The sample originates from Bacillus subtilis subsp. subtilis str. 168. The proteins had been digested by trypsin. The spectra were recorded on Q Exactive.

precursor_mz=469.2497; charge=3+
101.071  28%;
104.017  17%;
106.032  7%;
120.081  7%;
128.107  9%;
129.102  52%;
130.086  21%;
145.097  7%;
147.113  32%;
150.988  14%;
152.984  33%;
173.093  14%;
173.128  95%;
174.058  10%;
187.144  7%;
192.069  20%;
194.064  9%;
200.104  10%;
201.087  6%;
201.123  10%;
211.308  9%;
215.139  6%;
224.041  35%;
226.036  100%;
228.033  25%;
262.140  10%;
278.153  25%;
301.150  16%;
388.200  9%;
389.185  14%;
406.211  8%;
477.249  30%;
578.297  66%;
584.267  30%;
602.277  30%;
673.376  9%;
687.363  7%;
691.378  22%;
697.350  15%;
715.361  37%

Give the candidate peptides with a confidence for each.
KGEEGTLLTAQMK - very strong

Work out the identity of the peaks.
y1 = 147.113, y2 = 278.153, y3 = 406.211, y4 = 477.249, y5 = 578.297, y6 = 691.378, b6 = 602.277, b7 = 715.361, y1-H2O = 129.102, y1-NH3 = 130.086, y3-H2O = 388.200, y3-NH3 = 389.185, y6-H2O = 673.376, b6-H2O = 584.267, b7-H2O = 697.350, a7 = 687.363, int. TAQ = 301.150, Imm-Q = 101.071

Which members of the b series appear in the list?
b6 and b7.

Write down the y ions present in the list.
y1, y2, y3, y4, y5 and y6.

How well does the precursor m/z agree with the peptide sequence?
The mass error is -0.7 ppm, as the calculated m/z is 469.2500.